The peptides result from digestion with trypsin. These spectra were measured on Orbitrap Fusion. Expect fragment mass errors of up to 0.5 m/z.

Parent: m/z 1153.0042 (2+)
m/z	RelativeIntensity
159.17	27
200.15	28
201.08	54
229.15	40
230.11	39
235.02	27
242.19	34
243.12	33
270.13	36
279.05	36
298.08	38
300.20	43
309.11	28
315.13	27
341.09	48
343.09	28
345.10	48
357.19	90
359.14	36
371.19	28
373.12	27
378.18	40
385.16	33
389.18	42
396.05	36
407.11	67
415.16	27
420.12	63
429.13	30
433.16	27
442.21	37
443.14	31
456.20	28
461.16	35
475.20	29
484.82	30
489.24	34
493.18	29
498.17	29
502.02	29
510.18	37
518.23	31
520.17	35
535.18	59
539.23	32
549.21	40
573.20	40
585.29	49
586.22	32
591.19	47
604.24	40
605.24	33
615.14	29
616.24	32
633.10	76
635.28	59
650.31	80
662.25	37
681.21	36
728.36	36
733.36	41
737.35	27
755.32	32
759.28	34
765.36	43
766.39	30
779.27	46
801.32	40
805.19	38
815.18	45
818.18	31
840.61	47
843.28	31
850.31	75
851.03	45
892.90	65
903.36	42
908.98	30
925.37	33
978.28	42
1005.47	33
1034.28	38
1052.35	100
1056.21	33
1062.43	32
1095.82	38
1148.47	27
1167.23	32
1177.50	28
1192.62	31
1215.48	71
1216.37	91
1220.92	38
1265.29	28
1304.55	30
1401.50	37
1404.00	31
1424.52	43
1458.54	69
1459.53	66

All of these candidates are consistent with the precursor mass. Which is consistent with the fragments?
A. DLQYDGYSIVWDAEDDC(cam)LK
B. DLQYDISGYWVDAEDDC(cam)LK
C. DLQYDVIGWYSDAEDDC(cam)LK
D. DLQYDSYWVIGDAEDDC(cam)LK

Choose C, DLQYDVIGWYSDAEDDC(cam)LK. Ion matches (b and y): 11 for A, 11 for B, 15 for C and 11 for D.

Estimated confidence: high
Ions assigned: {"imm(W)": 159.17, "a2+": 201.08, "b2+": 229.15, "y2-H2O+": 242.19, "b3+": 357.19, "y3+": 420.12, "b4+": 520.17, "y4+": 535.18, "b5+": 635.28, "y5+": 650.31, "y6+": 779.27, "y7+": 850.31, "y9+": 1052.35, "y10+": 1215.48, "y11+": 1401.50, "y12+": 1458.54, "y12+ isotope": 1459.53}